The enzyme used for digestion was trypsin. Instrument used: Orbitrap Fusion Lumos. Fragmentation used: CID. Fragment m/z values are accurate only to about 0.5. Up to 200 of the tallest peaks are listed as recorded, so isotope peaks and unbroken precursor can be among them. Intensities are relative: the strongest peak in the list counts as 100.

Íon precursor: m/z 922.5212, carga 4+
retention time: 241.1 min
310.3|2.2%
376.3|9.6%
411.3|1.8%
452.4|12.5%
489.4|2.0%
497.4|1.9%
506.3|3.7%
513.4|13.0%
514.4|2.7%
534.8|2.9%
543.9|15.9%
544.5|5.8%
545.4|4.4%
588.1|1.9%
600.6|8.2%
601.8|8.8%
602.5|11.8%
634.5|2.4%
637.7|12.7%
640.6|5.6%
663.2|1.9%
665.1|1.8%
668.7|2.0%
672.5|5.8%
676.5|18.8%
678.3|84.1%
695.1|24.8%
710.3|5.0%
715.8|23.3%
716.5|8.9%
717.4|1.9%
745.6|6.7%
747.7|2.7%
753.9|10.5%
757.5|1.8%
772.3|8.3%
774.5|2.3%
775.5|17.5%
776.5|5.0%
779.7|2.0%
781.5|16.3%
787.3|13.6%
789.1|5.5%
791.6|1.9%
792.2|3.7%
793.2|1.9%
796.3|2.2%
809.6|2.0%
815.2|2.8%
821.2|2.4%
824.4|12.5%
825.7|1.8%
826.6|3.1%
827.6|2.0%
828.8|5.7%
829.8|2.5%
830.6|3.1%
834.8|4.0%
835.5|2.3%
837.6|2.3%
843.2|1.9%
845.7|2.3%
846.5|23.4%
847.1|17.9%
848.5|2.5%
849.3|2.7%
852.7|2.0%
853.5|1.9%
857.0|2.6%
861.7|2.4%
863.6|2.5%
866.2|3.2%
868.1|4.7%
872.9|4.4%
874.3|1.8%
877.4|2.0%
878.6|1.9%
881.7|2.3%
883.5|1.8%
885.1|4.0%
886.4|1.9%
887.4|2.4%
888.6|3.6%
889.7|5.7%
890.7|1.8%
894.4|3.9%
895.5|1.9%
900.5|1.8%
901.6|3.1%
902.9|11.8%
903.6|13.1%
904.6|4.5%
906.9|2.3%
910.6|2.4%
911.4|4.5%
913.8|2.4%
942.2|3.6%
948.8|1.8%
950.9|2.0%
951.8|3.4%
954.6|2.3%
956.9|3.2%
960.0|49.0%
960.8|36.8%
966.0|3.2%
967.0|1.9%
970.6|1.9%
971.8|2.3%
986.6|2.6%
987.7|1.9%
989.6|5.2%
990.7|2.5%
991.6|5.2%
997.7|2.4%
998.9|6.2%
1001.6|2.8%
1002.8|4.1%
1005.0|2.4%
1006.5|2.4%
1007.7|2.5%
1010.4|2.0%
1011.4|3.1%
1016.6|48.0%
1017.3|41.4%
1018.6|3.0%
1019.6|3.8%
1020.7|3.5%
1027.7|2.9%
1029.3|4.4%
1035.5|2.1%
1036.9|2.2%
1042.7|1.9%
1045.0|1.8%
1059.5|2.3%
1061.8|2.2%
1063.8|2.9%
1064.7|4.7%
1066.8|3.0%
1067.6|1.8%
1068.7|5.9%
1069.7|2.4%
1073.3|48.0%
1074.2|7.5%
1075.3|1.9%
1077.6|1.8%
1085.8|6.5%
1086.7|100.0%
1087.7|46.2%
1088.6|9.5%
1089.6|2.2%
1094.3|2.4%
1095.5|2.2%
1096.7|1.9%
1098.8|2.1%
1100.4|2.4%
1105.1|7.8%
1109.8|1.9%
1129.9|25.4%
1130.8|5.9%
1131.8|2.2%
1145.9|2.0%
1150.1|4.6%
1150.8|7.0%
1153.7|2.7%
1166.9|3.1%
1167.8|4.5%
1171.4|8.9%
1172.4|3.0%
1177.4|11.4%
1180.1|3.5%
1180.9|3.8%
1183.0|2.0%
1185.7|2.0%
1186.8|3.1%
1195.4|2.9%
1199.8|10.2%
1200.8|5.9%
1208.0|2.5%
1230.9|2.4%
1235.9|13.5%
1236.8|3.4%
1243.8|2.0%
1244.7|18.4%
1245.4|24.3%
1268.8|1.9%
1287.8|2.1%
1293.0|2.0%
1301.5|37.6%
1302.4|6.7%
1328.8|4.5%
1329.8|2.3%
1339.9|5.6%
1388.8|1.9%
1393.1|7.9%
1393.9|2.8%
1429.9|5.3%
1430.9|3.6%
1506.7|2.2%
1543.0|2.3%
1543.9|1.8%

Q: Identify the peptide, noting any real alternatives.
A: {"[TMT6plex]-SGGK[TMT6plex]DWLADTSDINILLTEIPTLVYHK[TMT6plex]": "99%"}

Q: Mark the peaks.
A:
376.3  y1
452.4  b5²⁺
513.4  y2
514.4  y2+i
543.9  y7²⁺
600.6  y8²⁺
601.8  b7²⁺
637.7  b8²⁺
676.5  y3
695.1  b9²⁺
772.3  y11²⁺
775.5  y4
776.5  y4+i
846.5  b12²⁺
885.1  y13²⁺
888.6  y5
902.9  b13²⁺
903.6  b5
904.6  b5+i
960.0  b14²⁺
989.6  y6
990.7  y6+i
1016.6  b15²⁺
1068.7  y7-H2O
1073.3  b16²⁺
1086.7  y7
1087.7  y7+i
1129.9  b17²⁺
1171.4  b18-H2O²⁺
1199.8  y8
1200.8  y8+i
1235.9  b19-H2O²⁺
1244.7  b19²⁺
1301.5  b20²⁺
1328.8  y9
1329.8  y9+i
1429.9  y10
1430.9  y10+i
1543.0  y11
1543.9  y11+i